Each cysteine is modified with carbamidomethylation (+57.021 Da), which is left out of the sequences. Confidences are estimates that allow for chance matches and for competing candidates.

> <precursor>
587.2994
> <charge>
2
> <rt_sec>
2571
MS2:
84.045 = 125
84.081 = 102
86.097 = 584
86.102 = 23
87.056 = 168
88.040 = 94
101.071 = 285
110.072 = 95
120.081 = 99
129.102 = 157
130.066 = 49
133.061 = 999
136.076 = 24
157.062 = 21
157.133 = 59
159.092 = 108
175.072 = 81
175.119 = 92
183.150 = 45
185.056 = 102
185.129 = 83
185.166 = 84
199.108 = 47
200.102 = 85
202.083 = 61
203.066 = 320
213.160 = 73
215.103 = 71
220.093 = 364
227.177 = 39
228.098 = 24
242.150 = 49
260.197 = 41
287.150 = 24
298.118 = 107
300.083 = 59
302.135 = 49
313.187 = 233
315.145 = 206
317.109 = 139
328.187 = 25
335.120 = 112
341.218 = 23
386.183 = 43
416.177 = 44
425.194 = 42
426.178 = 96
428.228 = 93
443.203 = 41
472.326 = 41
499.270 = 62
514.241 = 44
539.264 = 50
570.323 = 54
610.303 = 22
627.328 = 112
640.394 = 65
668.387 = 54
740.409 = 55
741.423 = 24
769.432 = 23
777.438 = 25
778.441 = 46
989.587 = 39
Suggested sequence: IAQWQLVDSN
Confidence: secure, 99%
Runners-up: none found
PTMs: none
Molecular formula: C52H80N14O17
Calculated mass: 1172.5826 Da
Bond coverage: 8 of 9
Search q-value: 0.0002
Source protein: Soluble lytic murein transglycosylase SdpA (sdpA, A0A0H3C7P1)
Residues: 89-98
Protein's organism: Caulobacter vibrioides
Measured neutral mass: 1172.584 Da
Termini: one end was not made by the enzyme
Order not shown by the fragments: I1-A2
Annotated peaks: 84.045 (Q-NH3 immonium), 86.097 (L/I immonium), 87.056 (N immonium), 88.040 (D immonium), 101.071 (Q immonium), 133.061 (y1), 157.133 (a2), 159.092 (W immonium), 185.129 (b2), 185.166 (internal LV-CO), 200.102 (internal AQ), 202.083 (y2-H2O), 203.066 (y2-NH3), 213.160 (internal LV), 215.103 (internal VD), 220.093 (y2), 242.150 (internal QL), 287.150 (internal QW-CO), 302.135 (internal VDS), 313.187 (b3), 315.145 (internal QW), 317.109 (y3-H2O), 328.187 (internal LVD), 335.120 (y3), 341.218 (internal QLV), 386.183 (internal AQW), 416.177 (y4-H2O), 428.228 (internal WQL), 443.203 (internal QWQ), 499.270 (b4), 514.241 (internal AQWQ), 610.303 (b5-NH3), 627.328 (b5), 740.409 (b6)

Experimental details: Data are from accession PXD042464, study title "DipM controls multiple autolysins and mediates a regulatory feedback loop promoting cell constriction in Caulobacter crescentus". Sample from Caulobacter vibrioides. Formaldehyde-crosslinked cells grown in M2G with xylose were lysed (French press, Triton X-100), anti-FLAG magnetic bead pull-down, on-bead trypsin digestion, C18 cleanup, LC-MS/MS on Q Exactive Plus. Experimental condition: strain: NA1000 derivative; material: cells; extract: anti-FLAG co-immunoprecipitation after formaldehyde crosslinking. The digestion used trypsin. Spectra from Q Exactive Plus, fragmentation method HCD.